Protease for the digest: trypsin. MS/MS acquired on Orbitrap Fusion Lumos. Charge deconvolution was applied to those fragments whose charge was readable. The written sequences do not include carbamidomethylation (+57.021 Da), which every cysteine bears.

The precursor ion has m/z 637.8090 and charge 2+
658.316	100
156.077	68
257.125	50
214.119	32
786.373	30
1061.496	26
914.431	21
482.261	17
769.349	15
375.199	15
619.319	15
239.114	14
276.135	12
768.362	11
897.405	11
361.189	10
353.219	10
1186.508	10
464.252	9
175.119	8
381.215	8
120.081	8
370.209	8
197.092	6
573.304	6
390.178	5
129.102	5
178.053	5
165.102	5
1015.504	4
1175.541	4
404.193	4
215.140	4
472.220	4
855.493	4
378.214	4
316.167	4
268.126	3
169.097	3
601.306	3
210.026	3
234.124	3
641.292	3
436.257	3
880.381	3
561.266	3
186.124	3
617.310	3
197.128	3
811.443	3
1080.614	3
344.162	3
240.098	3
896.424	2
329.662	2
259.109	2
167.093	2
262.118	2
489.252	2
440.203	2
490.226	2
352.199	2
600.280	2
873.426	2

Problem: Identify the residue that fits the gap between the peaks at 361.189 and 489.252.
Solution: The gap comes to 128.063. The residue that fits is glutamine (Q), residue mass 128.059.

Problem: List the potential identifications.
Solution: VNFQQPADAER
Confidence: 0.99

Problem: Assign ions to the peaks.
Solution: 175.119 -> y1, 375.199 -> y3, 490.226 -> y4, 561.266 -> y5, 658.316 -> y6, 329.662 -> y6²⁺, 786.373 -> y7, 914.431 -> y8, 1061.496 -> y9, 1175.541 -> y10, 214.119 -> b2, 361.189 -> b3, 489.252 -> b4, 617.310 -> b5, 641.292 -> y6-NH3, 769.349 -> y7-NH3, 896.424 -> y8-H2O, 897.405 -> y8-NH3, 197.092 -> b2-NH3, 344.162 -> b3-NH3, 472.220 -> b4-NH3, 600.280 -> b5-NH3, 768.362 -> b7-NH3, 186.124 -> a2, 169.097 -> int(PA), 234.124 -> int(NF-CO), 257.125 -> int(QQ), 262.118 -> int(NF), 276.135 -> int(FQ), 390.178 -> int(NFQ), 404.193 -> int(FQQ), 120.081 -> immonium F

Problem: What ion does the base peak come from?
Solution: m/z 658.316 is identified as y6, representing the last 6 residues (PADAER), charge 1+.

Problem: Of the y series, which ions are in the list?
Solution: y1, y3, y4, y5, y6, y7, y8, y9 and y10.

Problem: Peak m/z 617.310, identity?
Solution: m/z 617.310 corresponds to b5, i.e. the first 5 residues (VNFQQ), charge 1+.